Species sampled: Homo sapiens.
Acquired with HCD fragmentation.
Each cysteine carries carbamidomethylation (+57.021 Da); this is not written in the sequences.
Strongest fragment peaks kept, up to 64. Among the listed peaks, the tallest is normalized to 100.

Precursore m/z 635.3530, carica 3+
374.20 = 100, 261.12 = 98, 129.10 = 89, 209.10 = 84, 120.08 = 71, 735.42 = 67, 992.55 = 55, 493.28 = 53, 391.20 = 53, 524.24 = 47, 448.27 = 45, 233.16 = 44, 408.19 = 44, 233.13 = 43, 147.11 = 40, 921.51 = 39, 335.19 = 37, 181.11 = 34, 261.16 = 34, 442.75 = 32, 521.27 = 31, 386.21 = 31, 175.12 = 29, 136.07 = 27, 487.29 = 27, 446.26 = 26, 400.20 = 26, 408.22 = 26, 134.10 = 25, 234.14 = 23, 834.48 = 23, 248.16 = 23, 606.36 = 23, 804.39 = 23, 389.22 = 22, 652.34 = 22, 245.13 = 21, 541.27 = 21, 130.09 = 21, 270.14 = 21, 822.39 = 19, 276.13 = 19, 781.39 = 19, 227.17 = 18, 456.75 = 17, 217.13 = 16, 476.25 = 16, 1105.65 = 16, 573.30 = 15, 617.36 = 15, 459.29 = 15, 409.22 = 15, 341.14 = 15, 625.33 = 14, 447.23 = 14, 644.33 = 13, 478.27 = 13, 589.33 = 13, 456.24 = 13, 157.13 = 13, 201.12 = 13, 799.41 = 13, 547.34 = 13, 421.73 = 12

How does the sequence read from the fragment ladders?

The precursor, m/z 635.3530 with charge state 3+, has neutral mass 1903.037 Da.

y-ion series, C-terminus onward, starting at 19.018 (water plus a proton):
y1 147.11: +128.09 = K
y2 234.14: +87.03 = S
y3 335.19: +101.05 = T
y4 448.27: +113.08 = L/I
y5 547.34: +99.07 = V
y7 735.42: +188.08 = maybe G + M, or S + T; order not shown
y8 834.48: +99.06 = V
y9 921.51: +87.03 = S
y10 992.55: +71.04 = A
y11 1105.65: +113.10 = L/I
Gap from the last y ion to MH+: 798.39 = a gap, left open

b series, N-terminal residue first, counted from a proton (1.007):
b2 209.10: +208.09 = maybe A + H; order not shown
b4 409.22: +200.12 = maybe L/I + S, or T + V; order not shown
b5 524.24: +115.02 = D
b6 652.34: +128.10 = K
b7 799.41: +147.07 = F

Reading, N- to C-terminus: (208.09 Da)(200.12 Da)DKFLASV(188.08 Da)VLTSK (unresolved stretches are given as masses). L = Leu or Ile.

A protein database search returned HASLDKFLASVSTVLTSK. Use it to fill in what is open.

Gap 208.09 -> HA (208.096)
Gap 200.12 -> SL (200.116)
Gap 188.08 -> ST (188.080)
Calculated mass 1903.041 Da; observed 1903.037 Da.

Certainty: confident
Assigned peaks:
imm(F): 120.08
y1-H2O: 129.10
y1-NH3: 130.09
y1: 147.11
a2: 181.11
b2: 209.10
y2: 234.14
y3: 335.19
b7-H2O++: 391.20
b7++: 400.20
b4: 409.22
y4: 448.27
b8++: 456.75
b5: 524.24
y5: 547.34
b6: 652.34
y7: 735.42
b7-H2O: 781.39
b7: 799.41
y8: 834.48
y9: 921.51
y10: 992.55
y11: 1105.65